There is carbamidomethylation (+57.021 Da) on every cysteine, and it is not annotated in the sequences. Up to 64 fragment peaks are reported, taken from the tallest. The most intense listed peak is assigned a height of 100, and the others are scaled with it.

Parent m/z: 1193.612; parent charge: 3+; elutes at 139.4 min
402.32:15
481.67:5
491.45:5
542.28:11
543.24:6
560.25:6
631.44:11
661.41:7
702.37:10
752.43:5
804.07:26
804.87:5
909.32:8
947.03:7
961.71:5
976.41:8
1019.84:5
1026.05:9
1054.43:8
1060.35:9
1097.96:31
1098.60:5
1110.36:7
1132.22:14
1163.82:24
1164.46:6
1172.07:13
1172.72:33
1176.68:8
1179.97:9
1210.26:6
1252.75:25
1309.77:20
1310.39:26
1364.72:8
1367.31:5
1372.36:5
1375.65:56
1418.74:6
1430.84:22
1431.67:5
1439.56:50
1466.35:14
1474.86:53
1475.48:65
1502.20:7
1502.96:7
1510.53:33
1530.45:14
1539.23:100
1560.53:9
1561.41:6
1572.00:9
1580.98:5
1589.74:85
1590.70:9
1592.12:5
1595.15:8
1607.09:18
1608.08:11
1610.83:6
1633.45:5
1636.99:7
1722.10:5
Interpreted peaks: {"1607.09": "y14", "804.07": "y14++", "1722.10": "y15 +D", "976.41": "y18++ +SAA", "1309.77": "y25++", "1375.65": "y26++ +M", "1439.56": "y27++ +Q", "1474.86": "y28++ +A", "1510.53": "y29++ +A", "1539.23": "y30++ +G", "1589.74": "y31++ +T", "1060.35": "y31+++", "1097.96": "y32+++ +I", "402.32": "b3 +(carb)-NMI", "560.25": "b5 +TG", "631.44": "b6 +A", "702.37": "b7 +A", "961.71": "b9 +QM", "1430.84": "b14", "1560.53": "b30++", "1636.99": "y32-H2O++", "542.28": "b5-H2O", "1610.83": "b16-H2O", "1176.68": "a12", "1431.67": "b14 isotope", "1608.08": "y14 isotope"}
Call: (carb)-NMITGAAQMDGAILVVSAADGPMPQTREHILLSK
Certainty: 35%
Alternative assignments: anything else (confidence 65%)

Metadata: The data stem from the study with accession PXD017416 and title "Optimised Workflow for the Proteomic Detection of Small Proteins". The biological source of the sample is Bacillus subtilis subsp. subtilis str. 168. For digestion, trypsin was used. Fragmented using CID. Low-resolution MS/MS; allow 0.5 m/z on fragment masses.